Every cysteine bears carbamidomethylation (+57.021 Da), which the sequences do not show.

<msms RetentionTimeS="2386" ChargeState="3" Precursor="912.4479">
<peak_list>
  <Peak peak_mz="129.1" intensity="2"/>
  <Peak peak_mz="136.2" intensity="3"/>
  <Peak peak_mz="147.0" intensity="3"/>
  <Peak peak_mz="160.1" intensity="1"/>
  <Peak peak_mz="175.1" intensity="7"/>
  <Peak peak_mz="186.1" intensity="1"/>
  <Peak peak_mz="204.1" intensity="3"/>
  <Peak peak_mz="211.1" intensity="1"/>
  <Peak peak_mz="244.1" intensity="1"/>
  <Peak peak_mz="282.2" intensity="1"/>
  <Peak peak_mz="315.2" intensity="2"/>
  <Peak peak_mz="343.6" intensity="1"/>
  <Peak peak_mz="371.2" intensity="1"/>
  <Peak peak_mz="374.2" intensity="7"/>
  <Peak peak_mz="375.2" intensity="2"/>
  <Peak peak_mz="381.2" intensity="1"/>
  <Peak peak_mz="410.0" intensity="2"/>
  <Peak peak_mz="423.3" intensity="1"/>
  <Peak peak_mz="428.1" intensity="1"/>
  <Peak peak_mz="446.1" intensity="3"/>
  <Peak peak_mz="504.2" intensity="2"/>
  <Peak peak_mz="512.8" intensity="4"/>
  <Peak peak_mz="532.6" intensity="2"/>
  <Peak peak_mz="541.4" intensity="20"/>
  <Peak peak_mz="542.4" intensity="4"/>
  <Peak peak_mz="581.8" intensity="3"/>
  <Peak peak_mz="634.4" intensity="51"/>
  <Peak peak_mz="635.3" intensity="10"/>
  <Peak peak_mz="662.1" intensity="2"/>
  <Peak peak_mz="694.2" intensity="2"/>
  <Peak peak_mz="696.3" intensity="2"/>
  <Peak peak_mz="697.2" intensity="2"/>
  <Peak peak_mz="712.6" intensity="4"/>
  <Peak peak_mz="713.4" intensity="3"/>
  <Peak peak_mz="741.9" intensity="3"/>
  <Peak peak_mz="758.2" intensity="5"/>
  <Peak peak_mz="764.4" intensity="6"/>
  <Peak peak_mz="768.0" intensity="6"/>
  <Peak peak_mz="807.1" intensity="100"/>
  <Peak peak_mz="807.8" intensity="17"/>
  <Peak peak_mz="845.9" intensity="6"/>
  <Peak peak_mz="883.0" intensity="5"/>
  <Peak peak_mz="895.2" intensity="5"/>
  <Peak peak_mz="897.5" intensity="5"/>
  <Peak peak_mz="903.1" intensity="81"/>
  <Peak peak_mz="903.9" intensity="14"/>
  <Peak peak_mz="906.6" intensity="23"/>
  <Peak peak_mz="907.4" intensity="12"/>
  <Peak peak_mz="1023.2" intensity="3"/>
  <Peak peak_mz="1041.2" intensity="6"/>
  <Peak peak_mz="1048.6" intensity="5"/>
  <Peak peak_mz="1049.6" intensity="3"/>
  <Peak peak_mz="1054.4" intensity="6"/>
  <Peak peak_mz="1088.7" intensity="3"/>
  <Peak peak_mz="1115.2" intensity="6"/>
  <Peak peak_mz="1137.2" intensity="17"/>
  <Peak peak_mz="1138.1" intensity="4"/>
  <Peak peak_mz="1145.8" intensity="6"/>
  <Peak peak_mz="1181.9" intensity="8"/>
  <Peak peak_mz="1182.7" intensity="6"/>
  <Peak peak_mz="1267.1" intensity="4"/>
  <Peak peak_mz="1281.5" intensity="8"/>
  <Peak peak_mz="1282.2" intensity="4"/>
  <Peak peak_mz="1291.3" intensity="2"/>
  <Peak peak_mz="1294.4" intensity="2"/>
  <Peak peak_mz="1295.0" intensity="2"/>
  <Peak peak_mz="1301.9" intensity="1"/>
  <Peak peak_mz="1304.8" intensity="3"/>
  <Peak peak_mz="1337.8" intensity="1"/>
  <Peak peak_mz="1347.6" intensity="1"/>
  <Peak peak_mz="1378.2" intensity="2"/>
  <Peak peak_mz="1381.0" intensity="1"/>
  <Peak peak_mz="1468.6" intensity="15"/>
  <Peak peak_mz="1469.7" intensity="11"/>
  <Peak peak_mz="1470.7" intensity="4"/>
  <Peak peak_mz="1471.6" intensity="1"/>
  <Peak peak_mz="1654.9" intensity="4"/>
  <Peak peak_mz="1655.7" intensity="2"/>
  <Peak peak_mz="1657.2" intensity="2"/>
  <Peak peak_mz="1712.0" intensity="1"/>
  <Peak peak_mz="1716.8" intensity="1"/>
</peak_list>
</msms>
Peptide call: MADGAPLAGVRGGLSDGEGPPGGRGEAQR
Est. probability: 0.90
Modifications: none | Formula: C111H183N39O40S | Calculated monoisotopic mass: 2734.3205 Da | Matched intensity: 34% | Organism: Mus musculus | Measured neutral mass: 2734.322 Da | Stretches of unproven order: M1-A2, G4-A5, P6-L7, A8-D16, G17-E18, P20-E26, A27-Q28
Fragment matches: y3 374.2, b5 446.1, y10++ 512.8, y11++ or y17-H2O+++ 541.4, y22+++ 694.2, y26+++ 807.1, precursor-H2O+++ 906.6, y24++ 1145.8, y27++ 1267.1, b28++ 1281.5, b16 1468.6, b18 1654.9, b18 M+1 1655.7

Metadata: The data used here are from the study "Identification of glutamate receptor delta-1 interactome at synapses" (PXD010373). The sample was prepared from Mus musculus. The study maps proteins that bind the glutamate receptor delta-1 (GluD1) at developing synapses, to explain how it organises inhibitory synapses. GluD1 was immunoprecipitated from synaptic membrane fractions of postnatal day 15 mouse brains in three independent replicates, each compared with a control pull-down using total rabbit IgG. Experimental condition: strain: Swiss; material: brain synaptic membrane fraction; time: postnatal day 15; extract: immunoprecipitation, on-bead tryptic digest. Cleavage enzyme: trypsin. Acquisition details: instrument Orbitrap Fusion Lumos, fragmentation HCD. Fragment m/z values are accurate only to about 0.5.